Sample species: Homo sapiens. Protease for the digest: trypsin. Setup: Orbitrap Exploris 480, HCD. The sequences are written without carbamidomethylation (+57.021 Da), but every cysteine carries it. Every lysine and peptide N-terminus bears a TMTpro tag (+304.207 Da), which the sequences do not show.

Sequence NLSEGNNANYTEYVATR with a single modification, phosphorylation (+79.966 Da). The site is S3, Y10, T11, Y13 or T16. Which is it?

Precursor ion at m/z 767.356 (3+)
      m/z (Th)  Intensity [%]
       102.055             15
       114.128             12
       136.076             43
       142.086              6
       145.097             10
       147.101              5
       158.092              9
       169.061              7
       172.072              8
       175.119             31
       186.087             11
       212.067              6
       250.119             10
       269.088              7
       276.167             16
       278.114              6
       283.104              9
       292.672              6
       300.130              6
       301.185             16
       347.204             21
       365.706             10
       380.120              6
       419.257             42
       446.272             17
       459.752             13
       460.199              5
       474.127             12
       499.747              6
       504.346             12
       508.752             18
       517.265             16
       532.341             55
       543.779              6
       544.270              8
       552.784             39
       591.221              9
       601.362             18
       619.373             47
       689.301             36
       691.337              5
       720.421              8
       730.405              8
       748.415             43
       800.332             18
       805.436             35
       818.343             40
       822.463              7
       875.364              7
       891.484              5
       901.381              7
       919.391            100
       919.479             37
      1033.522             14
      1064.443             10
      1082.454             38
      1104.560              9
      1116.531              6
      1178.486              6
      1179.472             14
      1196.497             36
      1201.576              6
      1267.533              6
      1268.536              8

Modification site Y13, peptide NLSEGNNANYTEY(+79.97)VATR. Take y5+ at 689.301 and y6+ at 818.343: this evidence fits Y13 and not T11. For y5+ at 689.301, y6+ at 818.343 and y7+ at 919.391, Y13 gives a match and placement on Y10 gives none. On the basis of y2+ at 276.167, y3+ at 347.204 and y4+ at 446.272, the site that fits is Y13, not T16.

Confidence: 99%
Peak assignments: 919.391 y7+; 532.341 b2+; 619.373 b3+; 136.076 Y immonium; 748.415 b4+; 419.257 b1+; 818.343 y6+; 1082.454 y8+; 919.479 b6+; 1196.497 y9+; 689.301 y5+; 805.436 b5+; 175.119 y1+; 347.204 y3+; 800.332 y6-H2O+; 601.362 b3-H2O+; 446.272 y4+; 276.167 y2+; 102.055 E immonium; 1179.472 y9-NH3+; 1033.522 b7+; 474.127 int(TEY(+79.97)); 504.346 a2+; 186.087 int(NA); 1064.443 y8-H2O+; 250.119 int(NY-CO); 1104.560 b8+; 158.092 y1-NH3+; 1268.536 y10+ iso1; 172.072 int(GN); 730.405 b4-H2O+; 720.421 a4+; 901.381 y7-H2O+; 1178.486 y9-H2O+; 1267.533 y10+; 1201.576 b9-NH3+; 300.130 int(NNA); 278.114 int(NY); 891.484 a6+; 460.199 y7++